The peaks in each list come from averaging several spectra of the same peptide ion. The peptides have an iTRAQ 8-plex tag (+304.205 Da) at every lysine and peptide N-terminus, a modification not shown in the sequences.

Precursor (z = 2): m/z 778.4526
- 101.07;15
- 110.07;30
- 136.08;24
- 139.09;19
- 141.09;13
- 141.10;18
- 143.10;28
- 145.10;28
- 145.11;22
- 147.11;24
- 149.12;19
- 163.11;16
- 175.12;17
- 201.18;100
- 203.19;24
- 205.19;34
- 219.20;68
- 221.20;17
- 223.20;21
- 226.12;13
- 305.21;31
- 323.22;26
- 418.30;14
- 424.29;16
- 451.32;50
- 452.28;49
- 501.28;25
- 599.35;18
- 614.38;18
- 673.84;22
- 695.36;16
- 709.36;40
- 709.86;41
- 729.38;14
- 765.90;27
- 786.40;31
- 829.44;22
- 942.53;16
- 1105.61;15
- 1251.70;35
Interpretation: FFTELYK (prob. 0.99)
Calculated monoisotopic mass: 1554.8907 Da; Species: Escherichia coli; Stretches of unproven order: T3-E4
Fragment matches:
- 101.07;15 "n/a"
- 110.07;30 "n/a"
- 136.08;24 "imm(Y)"
- 139.09;19 "n/a"
- 141.09;13 "n/a"
- 141.10;18 "n/a"
- 143.10;28 "n/a"
- 145.10;28 "n/a"
- 145.11;22 "n/a"
- 147.11;24 "n/a"
- 149.12;19 "n/a"
- 163.11;16 "n/a"
- 175.12;17 "n/a"
- 201.18;100 "n/a"
- 203.19;24 "n/a"
- 205.19;34 "n/a"
- 219.20;68 "n/a"
- 221.20;17 "n/a"
- 223.20;21 "n/a"
- 226.12;13 "n/a"
- 305.21;31 "tag ion"
- 323.22;26 "n/a"
- 418.30;14 "n/a"
- 424.29;16 "a1"
- 451.32;50 "y1"
- 452.28;49 "b1"
- 501.28;25 "n/a"
- 599.35;18 "b2"
- 614.38;18 "y2"
- 673.84;22 "n/a"
- 695.36;16 "n/a"
- 709.36;40 "n/a"
- 709.86;41 "n/a"
- 729.38;14 "n/a"
- 765.90;27 "n/a"
- 786.40;31 "n/a"
- 829.44;22 "b4"
- 942.53;16 "b5"
- 1105.61;15 "n/a"
- 1251.70;35 "n/a"

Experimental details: The sample derives from Escherichia coli. MS/MS fragmentation: HCD.